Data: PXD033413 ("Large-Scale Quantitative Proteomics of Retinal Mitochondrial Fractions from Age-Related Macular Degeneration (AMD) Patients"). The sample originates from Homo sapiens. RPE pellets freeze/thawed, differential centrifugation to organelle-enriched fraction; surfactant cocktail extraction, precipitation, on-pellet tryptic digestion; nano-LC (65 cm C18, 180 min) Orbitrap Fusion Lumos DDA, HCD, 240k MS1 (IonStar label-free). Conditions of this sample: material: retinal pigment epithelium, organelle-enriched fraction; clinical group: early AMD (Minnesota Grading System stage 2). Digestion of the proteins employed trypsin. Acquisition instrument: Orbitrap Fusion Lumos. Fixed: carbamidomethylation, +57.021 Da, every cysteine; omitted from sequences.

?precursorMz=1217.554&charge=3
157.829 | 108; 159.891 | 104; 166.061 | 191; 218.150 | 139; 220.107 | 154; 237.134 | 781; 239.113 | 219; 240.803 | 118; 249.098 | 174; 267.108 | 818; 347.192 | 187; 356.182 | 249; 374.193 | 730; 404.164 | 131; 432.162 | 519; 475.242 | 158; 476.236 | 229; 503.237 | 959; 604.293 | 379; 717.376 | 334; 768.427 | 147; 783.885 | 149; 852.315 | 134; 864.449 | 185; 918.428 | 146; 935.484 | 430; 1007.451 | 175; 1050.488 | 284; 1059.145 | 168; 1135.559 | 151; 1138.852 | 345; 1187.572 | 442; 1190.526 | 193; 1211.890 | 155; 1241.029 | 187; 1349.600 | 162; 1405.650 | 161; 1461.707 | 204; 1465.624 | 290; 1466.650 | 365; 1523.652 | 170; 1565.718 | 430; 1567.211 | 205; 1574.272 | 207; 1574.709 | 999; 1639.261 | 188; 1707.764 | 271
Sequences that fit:
* VHHEPQLSDKVHNDAQSFDYDHDAFLGAEEAK as its M+1 isotope [60%]
* VHHEPQLSDKVHN[Deamidated]DAQSFDYDHDAFLGAEEAK [20%]
* VHHEPQ[Deamidated]LSDKVHNDAQSFDYDHDAFLGAEEAK [5%]
Organism: Homo sapiens | Measured neutral mass: 3649.640 Da (M+1 peak)
Explained peaks (first sequence):
503.237: b4+
267.108: int HE
237.134: b2+
374.193: b3+
1187.572: y11+
935.484: y9+
1565.718: y28-NH3++
604.293: y6+
717.376: y7+
1707.764: b30-H2O++
356.182: b3-H2O+
476.236: y4+
239.113: int HE-CO
1190.526: y21++
347.192: y3+
864.449: y8+
1007.451: y18++
249.098: int HE-H2O
1349.600: b23-NH3++
475.242: a4+
918.428: b16++
218.150: y2+